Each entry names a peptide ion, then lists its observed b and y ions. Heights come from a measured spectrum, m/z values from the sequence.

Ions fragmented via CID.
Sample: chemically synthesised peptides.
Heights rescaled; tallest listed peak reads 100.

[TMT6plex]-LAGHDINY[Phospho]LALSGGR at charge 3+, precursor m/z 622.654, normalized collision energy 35
188.601 1 y4++
232.140 1 y2
245.143 2 y5++
289.162 11 y3
304.690 11 b4++
337.203 1 y7++
343.254 12 b1
362.203 80 b5++
376.194 89 y4
414.291 9 b2
418.745 24 b6++
458.718 7 y8++
471.313 26 b3
475.766 39 b7++
489.278 69 y5
515.740 11 y9++
560.315 57 y6
572.282 20 y10++
597.281 100 b8++
608.372 43 b4
629.795 2 y11++
653.823 36 b9++
673.399 43 y7
689.342 56 b10++
698.324 3 y12++
723.399 18 b5
726.835 3 y13++
745.884 14 b11++
762.354 5 y14++
789.400 3 b12++
817.911 2 b13++
836.483 13 b6
846.421 8 b14++
916.429 21 y8
950.526 2 b7
1030.472 39 y9
1143.556 6 y10
1258.583 2 y11

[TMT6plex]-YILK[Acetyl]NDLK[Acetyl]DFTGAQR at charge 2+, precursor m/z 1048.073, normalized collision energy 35
303.178 4 y2
393.234 15 b1
431.236 4 y4
506.318 32 b2
532.284 12 y5
619.402 51 b3
679.352 100 y6
789.507 39 b4
795.418 22 y13++
903.550 4 b5
964.485 24 y8
1018.577 70 b6
1077.569 54 y9
1131.661 3 b7
1306.639 17 y11
1416.794 32 b9
1476.744 19 y12
1563.862 11 b10
1589.828 21 y13
1702.912 12 y14
1921.027 3 b14

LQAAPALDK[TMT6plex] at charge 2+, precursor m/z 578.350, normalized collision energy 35
242.150 14 b2
313.187 19 b3
376.276 8 y1
384.224 29 b4
386.742 11 y5++
422.260 7 y6++
457.779 4 y7++
491.303 15 y2
521.808 2 y8++
552.314 3 b6
604.387 5 y3
665.398 6 b7
675.424 3 y4
772.477 100 y5
780.425 3 b8
843.514 10 y6
914.551 19 y7

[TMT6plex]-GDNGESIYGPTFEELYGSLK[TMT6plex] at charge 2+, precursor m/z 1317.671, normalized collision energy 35
376.276 6 y1
402.219 16 b2
489.360 9 y2
516.262 9 b3
573.283 7 b4
576.392 11 y3
633.413 38 y4
702.326 43 b5
789.358 50 b6
796.477 37 y5
866.953 2 y13++
902.442 66 b7
909.561 31 y6
1038.603 36 y7
1060.043 1 y17++
1065.505 93 b8
1117.065 1 y18++
1122.526 44 b9
1167.646 23 y8
1174.578 1 y19++
1219.579 3 b10
1320.627 1 b11
1415.762 6 y10
1467.695 9 b12
1512.815 45 y11
1569.836 100 y12
1596.738 19 b13
1725.781 19 b14
1732.900 65 y13
1838.865 17 b15
1845.984 12 y14
1933.016 21 y15

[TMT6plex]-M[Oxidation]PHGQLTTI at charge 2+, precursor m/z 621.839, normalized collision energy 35
233.150 5 y2
334.673 2 b4++
377.206 12 b1
385.214 8 y7++
398.702 70 b5++
433.740 5 y8++
447.281 2 y4
455.244 100 b6++
474.258 15 b2
505.768 70 b7++
556.292 35 b8++
575.340 5 y5
611.317 22 b3
668.339 8 b4
796.397 18 b5
866.473 10 y8
909.481 18 b6
1010.529 2 b7

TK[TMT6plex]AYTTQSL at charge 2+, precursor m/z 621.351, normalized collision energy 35
219.134 4 y2
347.193 8 y3
397.734 3 b5++
448.240 18 y4
459.313 17 b2
512.287 100 b7++
530.350 46 b3
549.288 12 y5
555.803 67 b8++
570.827 3 y8++
693.413 23 b4
712.351 5 y6
783.388 9 y7
794.461 21 b5
895.509 17 b6
1023.567 10 b7

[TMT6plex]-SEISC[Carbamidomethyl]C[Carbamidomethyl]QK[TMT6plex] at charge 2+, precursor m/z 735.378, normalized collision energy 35
317.202 15 b1
376.276 33 y1
412.701 3 y4++
446.245 76 b2
456.217 1 y5++
504.334 22 y2
512.759 4 y6++
559.329 45 b3
577.281 9 y7++
646.361 21 b4
664.365 37 y3
806.392 12 b5
824.396 31 y4
911.428 100 y5
966.422 11 b6
1024.512 53 y6
1094.481 25 b7
1153.554 17 y7

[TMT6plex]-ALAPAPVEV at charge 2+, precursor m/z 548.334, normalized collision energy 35
247.129 10 y2
414.291 4 b2
443.250 60 y4
485.328 23 b3
611.340 19 y6
653.418 100 b5
682.377 2 y7
849.540 40 b7
978.582 6 b8

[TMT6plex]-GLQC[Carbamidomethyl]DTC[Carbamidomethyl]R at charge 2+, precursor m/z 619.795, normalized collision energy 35
175.119 2 y1
276.116 1 y4++
287.192 5 b1
335.150 2 y2
400.276 7 b2
420.160 1 y6++
436.197 75 y3
528.334 17 b3
551.224 3 y4
688.365 6 b4
711.255 5 y5
803.392 100 b5
839.313 7 y6
904.440 12 b6
952.398 5 y7
1064.470 8 b7

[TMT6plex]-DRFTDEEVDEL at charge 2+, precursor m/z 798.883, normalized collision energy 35
345.197 3 b1
432.724 18 b5++
497.246 6 b6++
561.767 12 b7++
611.301 6 b8++
668.815 100 b9++
733.325 26 y6
864.441 12 b5
993.484 2 b6
1122.526 4 b7
1221.595 3 b8
1252.569 3 y10
1336.622 2 b9

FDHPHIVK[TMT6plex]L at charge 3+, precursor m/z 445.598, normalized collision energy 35
132.102 1 y1
245.184 3 y2++
263.103 10 b2
294.718 3 y3++
317.640 6 b5++
351.260 12 y4++
374.182 42 b6++
400.162 26 b3
419.789 20 y5++
423.716 34 b7++
468.316 52 y6++
489.360 100 y2
536.845 30 y7++
588.428 56 y3
594.359 19 y8++
602.345 9 b8++
634.273 32 b5
701.512 9 y4
747.357 9 b6
838.571 5 y5

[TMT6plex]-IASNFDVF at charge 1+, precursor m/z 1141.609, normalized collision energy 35
343.254 3 b1
414.291 5 b2
501.323 4 b3
615.366 9 b4
762.435 10 b5
877.462 100 b6
976.530 46 b7

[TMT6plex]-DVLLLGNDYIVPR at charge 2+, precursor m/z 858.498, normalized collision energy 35
272.172 6 y2
345.197 25 b1
371.240 4 y3
444.266 23 b2
484.324 3 y4
557.350 40 b3
647.388 100 y5
670.434 51 b4
762.414 4 y6
783.518 38 b5
840.539 9 b6
876.457 6 y7
933.479 49 y8
954.582 5 b7
1046.563 38 y9
1069.609 64 b8
1159.647 28 y10
1232.672 8 b9
1272.731 21 y11
1345.756 11 b10
1371.799 14 y12
1444.825 16 b11
1541.878 2 b12

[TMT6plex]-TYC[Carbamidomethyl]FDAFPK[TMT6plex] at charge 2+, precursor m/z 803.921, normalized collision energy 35
331.218 7 b1
376.276 11 y1
473.328 83 y2
494.281 7 b2
620.397 11 y3
654.312 12 b3
691.434 65 y4
916.407 100 b5
953.529 9 y6
987.444 29 b6
1113.560 11 y7
1134.513 54 b7
1231.566 1 b8
1276.623 9 y8